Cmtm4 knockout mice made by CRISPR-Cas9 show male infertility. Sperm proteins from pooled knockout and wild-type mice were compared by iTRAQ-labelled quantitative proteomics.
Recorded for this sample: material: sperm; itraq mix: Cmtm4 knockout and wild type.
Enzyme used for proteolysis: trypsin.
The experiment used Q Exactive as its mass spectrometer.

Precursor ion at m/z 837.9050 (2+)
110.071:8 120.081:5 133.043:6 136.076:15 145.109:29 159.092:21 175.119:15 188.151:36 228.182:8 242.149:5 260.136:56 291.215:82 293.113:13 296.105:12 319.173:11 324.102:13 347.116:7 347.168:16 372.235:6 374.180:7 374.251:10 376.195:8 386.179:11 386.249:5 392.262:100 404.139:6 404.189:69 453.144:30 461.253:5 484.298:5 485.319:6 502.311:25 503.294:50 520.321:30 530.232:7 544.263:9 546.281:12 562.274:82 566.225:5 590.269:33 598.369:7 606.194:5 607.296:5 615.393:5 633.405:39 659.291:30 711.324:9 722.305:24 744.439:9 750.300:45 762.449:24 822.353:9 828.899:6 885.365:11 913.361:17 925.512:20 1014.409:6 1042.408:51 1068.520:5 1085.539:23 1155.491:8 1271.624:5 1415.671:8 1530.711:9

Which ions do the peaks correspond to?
{"y1": 291.215, "y2": 392.262, "y3": 520.321, "y4": 633.405, "y5": 762.449, "y6": 925.512, "y7": 1085.539, "y8": 1271.624, "y10": 1415.671, "b1": 260.136, "b2": 347.168, "b3": 404.189, "b4": 590.269, "b5": 750.300, "b6": 913.361, "b7": 1042.408, "b8": 1155.491, "y2-H2O": 374.251, "y3-H2O": 502.311, "y3-NH3": 503.294, "y4-H2O": 615.393, "y5-H2O": 744.439, "y7-NH3": 1068.520, "b3-H2O": 386.179, "a2": 319.173, "a3": 376.195, "a4": 562.274, "a5": 722.305, "a6": 885.365, "a7": 1014.409, "precursor-H2O++": 828.899, "int(IQ)": 242.149, "int(YE)": 293.113, "int(C[Carbamidomethyl]Y-CO)": 296.105, "int(C[Carbamidomethyl]Y)": 324.102, "int(WC[Carbamidomethyl])": 347.116, "int(GWC[Carbamidomethyl])": 404.139, "int(C[Carbamidomethyl]YE)": 453.144, "int(C[Carbamidomethyl]YEI)": 566.225, "immonium C(cam)": 133.043, "immonium Y": 136.076, "immonium W": 159.092, "tag ion": 145.109}

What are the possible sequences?
[iTRAQ4plex]-DSGWC[Carbamidomethyl]YEIQTK[iTRAQ4plex]
Chance of being right: 99%

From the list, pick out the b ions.
b1, b2, b3, b4, b5, b6, b7 and b8.

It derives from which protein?
Carbonic anhydrase 4 (Ca4, Q64444), residues 19 to 29 (other genes whose proteins hold it: 1).

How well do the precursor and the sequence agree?
Against the calculated m/z of 837.9054, the error is -0.5 ppm.